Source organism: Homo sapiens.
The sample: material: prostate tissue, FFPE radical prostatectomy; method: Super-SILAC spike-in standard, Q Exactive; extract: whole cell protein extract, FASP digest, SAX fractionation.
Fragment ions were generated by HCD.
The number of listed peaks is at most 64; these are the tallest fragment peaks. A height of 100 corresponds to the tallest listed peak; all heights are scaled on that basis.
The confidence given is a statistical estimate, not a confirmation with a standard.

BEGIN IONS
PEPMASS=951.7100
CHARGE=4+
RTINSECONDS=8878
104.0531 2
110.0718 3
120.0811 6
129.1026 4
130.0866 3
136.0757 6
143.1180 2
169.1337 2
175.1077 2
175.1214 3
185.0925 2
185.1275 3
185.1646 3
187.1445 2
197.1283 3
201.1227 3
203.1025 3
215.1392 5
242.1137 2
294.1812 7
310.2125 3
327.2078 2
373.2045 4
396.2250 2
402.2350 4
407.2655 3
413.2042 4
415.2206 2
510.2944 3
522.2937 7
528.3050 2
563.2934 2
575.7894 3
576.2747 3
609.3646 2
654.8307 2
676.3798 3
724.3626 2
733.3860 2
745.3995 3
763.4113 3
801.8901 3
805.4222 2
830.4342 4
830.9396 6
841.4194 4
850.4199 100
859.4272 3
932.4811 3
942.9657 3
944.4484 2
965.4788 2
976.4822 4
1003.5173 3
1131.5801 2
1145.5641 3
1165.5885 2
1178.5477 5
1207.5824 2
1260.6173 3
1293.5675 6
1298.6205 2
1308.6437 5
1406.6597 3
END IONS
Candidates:
1. [Carbamyl]-IAVEWESNGQPENNYKTTPPVLDSDGSFFLYSR | 90%
Theoretical neutral mass: 3802.7751 Da
Bond coverage: 8 of 32
Measured neutral mass: 3802.811 Da
Order taken from the database: I1-V3, E4-T18, P20-V21, S24-D25, G26-S32
Peak identities: 120.0811: immonium F | 129.1026: a1 | 136.0757: immonium Y | 169.1337: internal-PV-CO | 175.1077: internal-TT-CO | 175.1214: y1 | 185.0925: internal-TT-H2O | 197.1283: internal-PV | 203.1025: internal-TT | 294.1812: internal-PPV | 310.2125: internal-PVL | 327.2078: b3 | 407.2655: internal-PPVL | 415.2206: internal-VLDS | 522.2937: internal-PPVLD | 801.8901: y14 2+ | 841.4194: y15-H2O 2+ | 850.4199: y15 2+ | 942.9657: y17-NH3 2+ | 976.4822: y8 | 1145.5641: y20-NH3 2+ | 1178.5477: y10 | 1293.5675: y11 | 1406.6597: y12